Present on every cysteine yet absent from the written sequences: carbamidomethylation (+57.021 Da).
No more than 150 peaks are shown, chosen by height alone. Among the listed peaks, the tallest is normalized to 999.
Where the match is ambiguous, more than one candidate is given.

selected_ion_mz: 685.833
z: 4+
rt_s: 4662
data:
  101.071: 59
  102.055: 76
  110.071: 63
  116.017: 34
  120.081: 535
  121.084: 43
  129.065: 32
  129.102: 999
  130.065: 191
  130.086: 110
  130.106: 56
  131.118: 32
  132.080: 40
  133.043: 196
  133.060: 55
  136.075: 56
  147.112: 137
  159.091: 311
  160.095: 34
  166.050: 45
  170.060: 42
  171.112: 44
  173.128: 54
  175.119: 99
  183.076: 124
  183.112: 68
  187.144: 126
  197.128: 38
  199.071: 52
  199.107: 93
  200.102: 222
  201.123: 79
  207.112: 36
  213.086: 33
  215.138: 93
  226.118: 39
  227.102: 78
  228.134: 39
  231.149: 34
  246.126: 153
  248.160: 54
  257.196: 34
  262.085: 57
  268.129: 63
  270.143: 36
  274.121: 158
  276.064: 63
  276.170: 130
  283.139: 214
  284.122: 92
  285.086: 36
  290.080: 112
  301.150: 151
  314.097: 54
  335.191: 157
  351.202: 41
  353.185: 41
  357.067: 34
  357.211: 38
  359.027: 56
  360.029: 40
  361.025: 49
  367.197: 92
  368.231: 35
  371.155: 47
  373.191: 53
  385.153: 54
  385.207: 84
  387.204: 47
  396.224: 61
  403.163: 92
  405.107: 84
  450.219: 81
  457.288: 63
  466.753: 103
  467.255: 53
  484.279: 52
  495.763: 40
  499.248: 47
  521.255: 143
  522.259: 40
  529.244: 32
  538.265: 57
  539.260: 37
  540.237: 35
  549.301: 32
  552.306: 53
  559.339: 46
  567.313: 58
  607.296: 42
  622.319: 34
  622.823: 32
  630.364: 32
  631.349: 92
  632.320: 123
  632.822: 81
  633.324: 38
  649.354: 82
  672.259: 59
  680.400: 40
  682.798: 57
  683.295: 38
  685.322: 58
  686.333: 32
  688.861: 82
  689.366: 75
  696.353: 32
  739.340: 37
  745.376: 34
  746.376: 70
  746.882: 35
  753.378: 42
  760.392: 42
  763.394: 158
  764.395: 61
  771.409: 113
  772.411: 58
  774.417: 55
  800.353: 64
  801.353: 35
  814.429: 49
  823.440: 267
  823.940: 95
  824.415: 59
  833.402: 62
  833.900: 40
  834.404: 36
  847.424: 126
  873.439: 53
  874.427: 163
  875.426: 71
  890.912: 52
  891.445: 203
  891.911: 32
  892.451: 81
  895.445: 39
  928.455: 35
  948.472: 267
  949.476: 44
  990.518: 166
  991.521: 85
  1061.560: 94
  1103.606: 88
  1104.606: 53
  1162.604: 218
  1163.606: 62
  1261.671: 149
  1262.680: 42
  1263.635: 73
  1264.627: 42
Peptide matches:
1. FKKPEGSWDCELCLVQNKADSTK (prob. 99%)
Modified residues: only the fixed ones
Elemental formula: C118H186N32O39S2
From protein: Nuclear pore complex protein Nup153 (NUP153, P49790)
Protein's organism: Homo sapiens
Neutral mass: 2739.303 Da
Fragment assignments: 101.07 = Imm-Q; 102.06 = Imm-E; 120.08 = Imm-F; 121.08 = Imm-F M+1; 129.10 = y1-18; 130.09 = y1-17; 130.11 = y1-18 M+1; 133.04 = Imm-C(cam); 147.11 = y1; 159.09 = Imm-W; 160.10 = Imm-W M+1; 248.16 = y2; 276.17 = b2; 284.12 = int(PEG); 335.19 = y3; 371.16 = int(PEGS); 373.19 = y7-18^2; 385.15 = int(CEL-18); 387.20 = int(LCL); 403.16 = int(CEL); 405.11 = int(DCE); 450.22 = y4; 495.76 = y9^2; 521.26 = y5; 522.26 = y5 M+1; 538.27 = b9^2; 552.31 = y10^2; 630.36 = b5; 632.32 = y11^2; 632.82 = y11^2 M+1; 633.32 = y11^2 M+2; 649.35 = y6; 672.26 = int(PEGSWD); 682.80 = b11^2; 683.30 = b11^2 M+1; 688.86 = y12^2; 689.37 = y12^2 M+1; 739.34 = b12^2; 745.38 = y7-18; 746.38 = y7-17; 753.38 = y13^2; 763.39 = y7; 764.40 = y7 M+1; 774.42 = b7; 833.40 = y14^2; 833.90 = y14^2 M+1; 834.40 = y14^2 M+2; 873.44 = y8-18; 874.43 = y8-17; 875.43 = y8-17 M+1; 890.91 = y15^2; 891.45 = y8; 892.45 = y8 M+1; 990.52 = y9; 991.52 = y9 M+1; 1103.61 = y10; 1104.61 = y10 M+1; 1263.64 = y11

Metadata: Material from Homo sapiens was analysed. Recorded for this sample: material: peripheral blood mononuclear cells; treatment: inflammatory stimulation plus dexamethasone; extract: nuclear proteins; method: Q Exactive LC-MS/MS. Enzyme used for proteolysis: trypsin. Precursors were fragmented using HCD.